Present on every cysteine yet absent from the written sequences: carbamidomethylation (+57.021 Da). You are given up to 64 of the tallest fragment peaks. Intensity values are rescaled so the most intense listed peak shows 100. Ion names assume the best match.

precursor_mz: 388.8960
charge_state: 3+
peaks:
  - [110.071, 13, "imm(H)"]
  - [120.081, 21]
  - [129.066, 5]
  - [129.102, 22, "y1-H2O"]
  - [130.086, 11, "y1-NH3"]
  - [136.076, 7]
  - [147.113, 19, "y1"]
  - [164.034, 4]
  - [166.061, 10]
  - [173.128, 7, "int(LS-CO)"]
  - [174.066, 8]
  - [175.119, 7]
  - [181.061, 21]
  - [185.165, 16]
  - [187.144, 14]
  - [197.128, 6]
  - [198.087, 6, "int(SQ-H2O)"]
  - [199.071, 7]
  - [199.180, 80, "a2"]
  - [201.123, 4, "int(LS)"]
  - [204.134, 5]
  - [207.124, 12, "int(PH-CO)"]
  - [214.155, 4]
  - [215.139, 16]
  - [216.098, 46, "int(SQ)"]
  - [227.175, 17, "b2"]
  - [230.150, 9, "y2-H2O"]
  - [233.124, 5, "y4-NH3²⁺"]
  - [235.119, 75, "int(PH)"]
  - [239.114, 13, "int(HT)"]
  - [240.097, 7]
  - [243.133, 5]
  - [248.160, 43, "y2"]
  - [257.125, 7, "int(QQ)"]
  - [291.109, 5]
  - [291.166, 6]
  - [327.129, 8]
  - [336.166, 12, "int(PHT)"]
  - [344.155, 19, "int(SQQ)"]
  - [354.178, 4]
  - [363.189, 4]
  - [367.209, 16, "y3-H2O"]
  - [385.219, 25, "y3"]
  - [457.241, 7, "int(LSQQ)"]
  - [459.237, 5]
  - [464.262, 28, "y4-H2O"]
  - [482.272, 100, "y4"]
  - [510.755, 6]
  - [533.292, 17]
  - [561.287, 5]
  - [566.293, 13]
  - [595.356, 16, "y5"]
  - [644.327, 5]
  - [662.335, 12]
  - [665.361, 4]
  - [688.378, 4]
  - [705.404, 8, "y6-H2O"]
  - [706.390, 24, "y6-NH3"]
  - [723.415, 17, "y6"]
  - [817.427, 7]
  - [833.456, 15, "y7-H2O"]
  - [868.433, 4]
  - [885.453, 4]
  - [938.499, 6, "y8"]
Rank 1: LLSQQLPHTK (99%)
Molecular formula: C52H89N15O15; Calculated monoisotopic mass: 1163.6663 Da; Explained intensity: 71%; Cleavages seen: 7 of 9; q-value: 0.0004

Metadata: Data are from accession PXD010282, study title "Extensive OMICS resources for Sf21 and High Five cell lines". Species in the dataset: Spodoptera frugiperda and Trichoplusia ni. Experimental condition: strain: Sf21; material: cells; extract: tryptic peptides, high pH reversed-phase prefractionated; method: MaxQuant Andromeda peak list, HCD FTMS. Enzyme used for proteolysis: trypsin. The peak lists were processed by MaxQuant, which moves fragments of known charge to their 1+ m/z.